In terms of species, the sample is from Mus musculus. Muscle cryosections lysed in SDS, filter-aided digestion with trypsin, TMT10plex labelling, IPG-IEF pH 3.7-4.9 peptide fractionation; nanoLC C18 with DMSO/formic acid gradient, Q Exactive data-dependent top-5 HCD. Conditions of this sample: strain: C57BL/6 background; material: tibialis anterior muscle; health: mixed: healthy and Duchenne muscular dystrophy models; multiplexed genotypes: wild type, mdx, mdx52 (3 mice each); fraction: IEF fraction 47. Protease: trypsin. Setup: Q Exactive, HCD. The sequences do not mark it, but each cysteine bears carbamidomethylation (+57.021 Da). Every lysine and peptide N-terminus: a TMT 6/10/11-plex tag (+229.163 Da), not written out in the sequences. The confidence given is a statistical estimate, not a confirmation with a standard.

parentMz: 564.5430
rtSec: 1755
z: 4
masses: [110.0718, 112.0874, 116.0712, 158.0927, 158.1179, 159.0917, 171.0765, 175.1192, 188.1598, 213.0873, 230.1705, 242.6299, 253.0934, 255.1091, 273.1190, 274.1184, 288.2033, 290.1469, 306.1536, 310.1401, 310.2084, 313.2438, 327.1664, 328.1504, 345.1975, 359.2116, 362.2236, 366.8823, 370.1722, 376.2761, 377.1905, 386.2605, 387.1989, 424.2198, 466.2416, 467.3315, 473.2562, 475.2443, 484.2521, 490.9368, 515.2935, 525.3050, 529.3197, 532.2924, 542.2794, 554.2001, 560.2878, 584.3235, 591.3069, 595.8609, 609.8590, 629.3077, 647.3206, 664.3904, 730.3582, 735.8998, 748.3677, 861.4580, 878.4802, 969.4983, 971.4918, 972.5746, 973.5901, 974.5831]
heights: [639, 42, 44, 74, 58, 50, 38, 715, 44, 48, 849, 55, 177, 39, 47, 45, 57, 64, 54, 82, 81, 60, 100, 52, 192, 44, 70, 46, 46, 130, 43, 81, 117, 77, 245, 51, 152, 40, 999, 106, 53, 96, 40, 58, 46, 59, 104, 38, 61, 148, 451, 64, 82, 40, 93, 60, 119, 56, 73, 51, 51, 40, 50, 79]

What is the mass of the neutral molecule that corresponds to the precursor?
In daltons, 2254.143, from (m/z − 1.00728) × 4.

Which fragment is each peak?
y_1: 175.1192
y_2: 290.1469
y_3: 387.1989
y_4: 484.2521
y_4^2+: 242.6299
b_1: 345.1975
b_2: 473.2562
b_3: 560.2878
b_4: 647.3206
b_5: 748.3677
b_6: 861.4580
b_7^2+: 609.8590
b_9^2+: 735.8998
b_9^3+: 490.9368
b_11^3+: 591.3069
y_1-17: 158.0927
y_2-17: 273.1190
y_3-17: 370.1722
y_4-18: 466.2416
b_3-18: 542.2794
b_4-18: 629.3077
b_5-18: 730.3582
a_3: 532.2924
DP internal: 213.0873
HD internal: 253.0934
DPP internal: 310.1401
HDWD internal: 554.2001
immonium H: 110.0718
immonium R-17: 112.0874
immonium W: 159.0917
tag ion: 230.1705

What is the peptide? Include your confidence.
DQSSTLKHDWDPPDR
Match probability: 99%